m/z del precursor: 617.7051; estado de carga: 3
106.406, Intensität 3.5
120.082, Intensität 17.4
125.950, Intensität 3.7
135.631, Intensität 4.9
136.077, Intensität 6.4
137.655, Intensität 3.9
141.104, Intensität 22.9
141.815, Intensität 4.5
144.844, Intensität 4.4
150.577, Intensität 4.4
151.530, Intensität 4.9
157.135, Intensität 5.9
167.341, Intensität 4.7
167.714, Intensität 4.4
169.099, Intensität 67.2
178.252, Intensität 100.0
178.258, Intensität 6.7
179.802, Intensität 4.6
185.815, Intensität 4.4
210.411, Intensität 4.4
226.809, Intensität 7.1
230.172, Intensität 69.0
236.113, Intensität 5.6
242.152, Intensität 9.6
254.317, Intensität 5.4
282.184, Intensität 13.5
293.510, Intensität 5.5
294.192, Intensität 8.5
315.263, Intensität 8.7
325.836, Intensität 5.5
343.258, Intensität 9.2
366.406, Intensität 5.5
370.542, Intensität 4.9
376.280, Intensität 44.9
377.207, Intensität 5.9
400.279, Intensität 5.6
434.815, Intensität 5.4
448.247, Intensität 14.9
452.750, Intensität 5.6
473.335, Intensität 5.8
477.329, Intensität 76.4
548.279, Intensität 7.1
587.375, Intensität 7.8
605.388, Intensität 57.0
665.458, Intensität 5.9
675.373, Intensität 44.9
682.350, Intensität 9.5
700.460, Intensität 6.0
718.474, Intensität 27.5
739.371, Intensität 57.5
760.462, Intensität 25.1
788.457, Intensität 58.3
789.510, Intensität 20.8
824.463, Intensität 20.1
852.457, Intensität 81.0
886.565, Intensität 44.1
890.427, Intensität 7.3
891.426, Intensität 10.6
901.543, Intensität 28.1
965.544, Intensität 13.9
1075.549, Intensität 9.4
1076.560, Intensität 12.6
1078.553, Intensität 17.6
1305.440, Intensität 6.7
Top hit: [TMT6plex]-M[Oxidation]AFSGLIPALQTK[TMT6plex]
Estimated confidence: 99%
PTMs: a TMT 6/10/11-plex tag on the N-terminus, oxidation on M1 and a TMT 6/10/11-plex tag on K13
Error: +10.4 ppm
Explained intensity: 70%
From protein: Extracellular solute-binding protein family 3 (Dhaf_3796, B8FRQ2)
Protein positions: 89-101
Measured neutral mass: 1850.093 Da
Peptide ends: one end was not made by the enzyme
Peak assignments: imm(F) at 120.082 | int. PA-CO at 141.104 | int. PA at 169.099 | whole tag at 230.172 | int. LQ at 242.152 | int. IPA at 282.184 | y3-H2O++ at 294.192 | y1 at 376.280 | b1 at 377.207 | b2 at 448.247 | y2 at 477.329 | y3-H2O at 587.375 | y3 at 605.388 | b5-CH4SO at 675.373 | b4 at 682.350 | y4-H2O at 700.460 | y4 at 718.474 | b5 at 739.371 | b6-CH4SO at 788.457 | y5 at 789.510 | a6 at 824.463 | b6 at 852.457 | y6 at 886.565 | b7-CH4SO at 901.543 | b7 at 965.544

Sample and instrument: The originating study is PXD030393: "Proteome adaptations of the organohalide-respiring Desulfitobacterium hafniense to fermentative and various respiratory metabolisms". The sample was sourced from Desulfitobacterium hafniense DCB-2. Sample details: strain: DCB-2; material: cells; extract: OFF-Gel peptide fraction; fraction: 12. The protease used was trypsin. Run on Orbitrap Fusion Lumos, fragmented with HCD.